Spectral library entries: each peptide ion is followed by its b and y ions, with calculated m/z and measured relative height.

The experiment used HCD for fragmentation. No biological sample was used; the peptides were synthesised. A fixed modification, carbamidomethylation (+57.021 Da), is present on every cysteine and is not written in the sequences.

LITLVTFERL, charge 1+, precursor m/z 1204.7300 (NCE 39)
(1091.65,85) "y9"
(1073.64,8) "b9"
(877.51,3) "y7"
(764.43,5) "y6"
(665.36,3) "y5"
(641.42,4) "b6"
(564.31,5) "y4"
(540.38,4) "b5"
(441.31,15) "b4"
(417.25,6) "y3"
(328.22,100) "b3"
(288.20,22) "y2"
(227.18,68) "b2"
(132.10,2) "y1"

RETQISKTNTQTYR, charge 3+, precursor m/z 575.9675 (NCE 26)
(883.43,100) "y7"
(715.37,50) "b6"
(628.34,50) "b5"
(515.26,50) "b4"
(472.76,50) "b8²⁺"

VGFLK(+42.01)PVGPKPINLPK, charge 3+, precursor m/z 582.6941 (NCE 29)
(1159.72,29) "y11"
(1062.67,2) "y10"
(963.60,11) "y9"
(906.58,4) "y8"
(824.00,100) "y15²⁺"
(795.49,28) "y14²⁺"
(721.96,67) "y13²⁺"
(684.41,2) "b6"
(681.43,5) "y6"
(665.42,99) "y12²⁺"
(587.36,3) "b5"
(580.36,86) "y11²⁺"
(531.84,2) "y10²⁺"
(482.30,6) "y9²⁺"
(417.25,3) "b4"
(357.25,2) "y3"
(304.17,13) "b3"
(244.17,26) "y2"
(157.10,10) "b2"
(147.11,2) "y1"

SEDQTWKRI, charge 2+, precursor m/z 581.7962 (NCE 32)
(946.51,100) "y7"
(831.48,40) "y6"
(703.42,94) "y5"
(602.38,68) "y4"
(561.22,8) "b5"
(538.28,19) "y8²⁺"
(516.25,23) "b8²⁺"
(473.76,59) "y7²⁺"
(416.30,31) "y3"
(416.25,21) "y6²⁺"
(332.11,30) "b3"
(288.20,45) "y2"
(217.08,66) "b2"
(132.10,3) "y1"

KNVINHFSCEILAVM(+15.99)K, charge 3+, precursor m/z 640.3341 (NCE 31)
(1229.57,9) "b10"
(1213.60,11) "y10"
(1100.53,6) "b9"
(1066.53,31) "y9"
(979.50,14) "y8"
(940.50,6) "b8"
(895.95,20) "y15²⁺"
(853.47,9) "b7"
(838.93,14) "y14²⁺"
(819.46,17) "y7"
(813.43,9) "b14²⁺"
(789.39,11) "y13²⁺"
(763.89,31) "b13²⁺"
(728.37,40) "b12²⁺"
(706.40,57) "b6"
(690.42,23) "y6"
(675.83,17) "y11²⁺"
(671.83,60) "b11²⁺"
(615.29,71) "b10²⁺"
(577.34,51) "y5"
(569.34,23) "b5"
(550.77,14) "b9²⁺"
(470.75,20) "b8²⁺"
(464.25,60) "y4"
(455.30,9) "b4"
(427.24,14) "b7²⁺"
(393.22,43) "y3"
(353.70,49) "b6²⁺"
(342.21,14) "b3"
(294.15,100) "y2"
(243.15,11) "b2"
(147.11,63) "y1"

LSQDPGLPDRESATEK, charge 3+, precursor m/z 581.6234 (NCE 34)
(1299.65,5) "y12"
(1202.60,3) "y11"
(1032.50,18) "y9"
(923.45,2) "b9"
(820.42,4) "y7"
(815.39,10) "y15²⁺"
(808.42,1) "b8"
(771.87,3) "y14²⁺"
(707.84,7) "y13²⁺"
(650.33,100) "y12²⁺"
(601.80,6) "y11²⁺"
(598.28,2) "b6"
(573.29,3) "y10²⁺"
(535.27,2) "y5"
(516.75,12) "y9²⁺"
(448.24,1) "y4"
(444.21,3) "b4"
(410.71,1) "y7²⁺"
(377.20,3) "y3"
(276.16,4) "y2"
(201.12,7) "b2"
(147.11,10) "y1"

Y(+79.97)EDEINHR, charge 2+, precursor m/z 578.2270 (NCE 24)
(981.33,19) "b7"
(912.42,3) "y7"
(783.37,99) "y6"
(730.23,18) "b5"
(668.35,48) "y5"
(617.15,43) "b4"
(539.30,55) "y4"
(488.11,22) "b3"
(456.71,29) "y7²⁺"
(426.22,100) "y3"
(392.19,89) "y6²⁺"
(373.08,77) "b2"
(334.68,8) "y5²⁺"
(312.18,35) "y2"
(175.12,33) "y1"

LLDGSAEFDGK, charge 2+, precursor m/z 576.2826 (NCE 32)
(1038.47,15) "y10"
(925.39,100) "y9"
(810.36,31) "y8"
(753.34,8) "y7"
(666.31,11) "y6"
(595.27,10) "y5"
(466.23,20) "y4"
(342.20,7) "b3"
(319.16,13) "y3"
(227.18,29) "b2"
(204.13,12) "y2"
(147.11,1) "y1"

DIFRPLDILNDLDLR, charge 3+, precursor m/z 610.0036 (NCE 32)
(1312.69,5) "b11"
(1083.62,7) "b9"
(971.55,21) "y8"
(970.54,51) "b8"
(858.47,47) "y7"
(857.45,100) "b7"
(800.45,27) "y13²⁺"
(745.38,76) "y6"
(742.42,7) "b6"
(726.91,3) "y12²⁺"
(631.34,23) "y5"
(629.34,13) "b5"
(542.31,1) "b9²⁺"
(532.29,8) "b4"
(516.31,21) "y4"
(485.77,4) "b8²⁺"
(429.74,1) "y7²⁺"
(429.23,3) "b7²⁺"
(403.23,12) "y3"
(288.20,59) "y2"
(229.12,11) "b2"
(175.12,9) "y1"

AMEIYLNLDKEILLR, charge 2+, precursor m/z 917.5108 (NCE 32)
(1631.94,8) "y13"
(1502.89,12) "y12"
(1433.73,2) "b12"
(1389.81,75) "y11"
(1320.65,3) "b11"
(1226.75,67) "y10"
(1113.66,81) "y9"
(999.62,28) "y8"
(948.49,2) "b8"
(886.54,35) "y7"
(881.99,6) "y14²⁺"
(835.40,2) "b7"
(816.47,21) "y13²⁺"
(771.51,36) "y6"
(751.95,24) "y12²⁺"
(721.36,4) "b6"
(695.41,40) "y11²⁺"
(643.41,11) "y5"
(613.88,17) "y10²⁺"
(608.27,15) "b5"
(557.33,9) "y9²⁺"
(514.37,13) "y4"
(500.31,2) "y8²⁺"
(445.21,29) "b4"
(401.29,9) "y3"
(332.13,100) "b3"
(288.20,5) "y2"
(203.08,45) "b2"
(175.12,16) "y1"

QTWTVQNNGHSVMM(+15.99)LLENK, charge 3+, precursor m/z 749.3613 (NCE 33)
(1274.62,6) "y11"
(1080.54,18) "y9"
(1008.99,25) "y17²⁺"
(993.51,17) "y8"
(915.95,37) "y16²⁺"
(894.44,17) "y7"
(865.42,32) "y15²⁺"
(815.89,17) "y14²⁺"
(751.86,23) "y13²⁺"
(694.84,6) "y12²⁺"
(637.82,5) "y11²⁺"
(616.37,14) "y5"
(503.28,45) "y4"
(390.20,38) "y3"
(261.16,100) "y2"
(230.11,40) "b2"
(147.11,32) "y1"